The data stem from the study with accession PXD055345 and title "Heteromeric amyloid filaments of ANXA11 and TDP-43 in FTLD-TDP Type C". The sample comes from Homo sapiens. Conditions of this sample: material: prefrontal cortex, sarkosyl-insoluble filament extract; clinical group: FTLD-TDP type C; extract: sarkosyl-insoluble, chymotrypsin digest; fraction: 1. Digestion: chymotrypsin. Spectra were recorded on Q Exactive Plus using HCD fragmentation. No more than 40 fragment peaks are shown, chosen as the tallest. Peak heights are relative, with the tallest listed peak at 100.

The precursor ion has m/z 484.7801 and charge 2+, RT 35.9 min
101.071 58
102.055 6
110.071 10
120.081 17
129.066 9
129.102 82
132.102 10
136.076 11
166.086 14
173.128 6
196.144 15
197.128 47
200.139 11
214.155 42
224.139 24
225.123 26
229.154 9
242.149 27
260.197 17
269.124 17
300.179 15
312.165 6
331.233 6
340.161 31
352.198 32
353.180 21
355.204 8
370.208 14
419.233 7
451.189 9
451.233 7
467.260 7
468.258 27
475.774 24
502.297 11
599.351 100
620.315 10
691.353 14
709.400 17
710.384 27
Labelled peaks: 599.35: y6; 101.07: a1; 214.16: a2; 352.20: b3-H2O; 340.16: internal PGNA; 468.26: internal PGNAK; 710.38: y7-NH3; 242.15: b2; 225.12: b2-NH3; 475.77: p-H2O++; 224.14: b2-H2O; 353.18: b3-NH3; 269.12: internal PGN; 260.20: y2; 300.18: y6++; 370.21: b3; 691.35: b7-H2O; 200.14: internal AK; 502.30: y5; 620.32: b6-H2O; 132.10: y1; 419.23: b8++; 467.26: b4; 331.23: y3
Rank 1: QLQPGNAKL
ID confidence: 99%
Mods: none
Matched intensity: 68%
Bond coverage: 6 of 8
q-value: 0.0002
Residues the ladder does not order: Q1-L2, G5-N6